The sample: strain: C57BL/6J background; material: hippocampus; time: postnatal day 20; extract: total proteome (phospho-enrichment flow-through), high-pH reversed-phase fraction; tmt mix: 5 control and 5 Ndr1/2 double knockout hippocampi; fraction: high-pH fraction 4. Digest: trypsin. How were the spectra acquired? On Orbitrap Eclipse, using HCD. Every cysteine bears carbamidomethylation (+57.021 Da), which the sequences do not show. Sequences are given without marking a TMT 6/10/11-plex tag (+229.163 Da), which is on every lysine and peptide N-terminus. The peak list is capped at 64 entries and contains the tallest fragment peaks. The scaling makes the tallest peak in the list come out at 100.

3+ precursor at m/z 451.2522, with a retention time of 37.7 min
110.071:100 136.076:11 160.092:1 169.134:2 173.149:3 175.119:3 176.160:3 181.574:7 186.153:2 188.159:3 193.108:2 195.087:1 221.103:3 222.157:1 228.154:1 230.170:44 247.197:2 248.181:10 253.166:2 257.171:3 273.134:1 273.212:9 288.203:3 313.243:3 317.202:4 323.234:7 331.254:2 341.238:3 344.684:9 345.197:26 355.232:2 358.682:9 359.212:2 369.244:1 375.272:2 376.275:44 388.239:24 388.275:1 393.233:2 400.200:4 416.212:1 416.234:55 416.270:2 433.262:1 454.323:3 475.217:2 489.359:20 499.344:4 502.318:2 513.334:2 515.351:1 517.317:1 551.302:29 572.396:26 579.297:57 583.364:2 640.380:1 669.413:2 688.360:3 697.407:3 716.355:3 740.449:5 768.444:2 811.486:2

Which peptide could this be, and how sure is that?
DAYHM(ox)LK
Confidence in the match: 0.98
Other possibilities: nothing close

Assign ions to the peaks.
110.071: H immonium
579.297: b_3
416.234: b_2
230.170: intact tag
376.275: y_1
551.302: a_3
345.197: b_1
572.396: y_3-CH4SO
388.239: a_2
489.359: y_2
136.076: Y immonium
358.682: b_4²⁺
317.202: a_1
716.355: b_4
688.360: a_4

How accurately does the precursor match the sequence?
The calculated value is m/z 451.2530, and the resulting error is -1.8 ppm.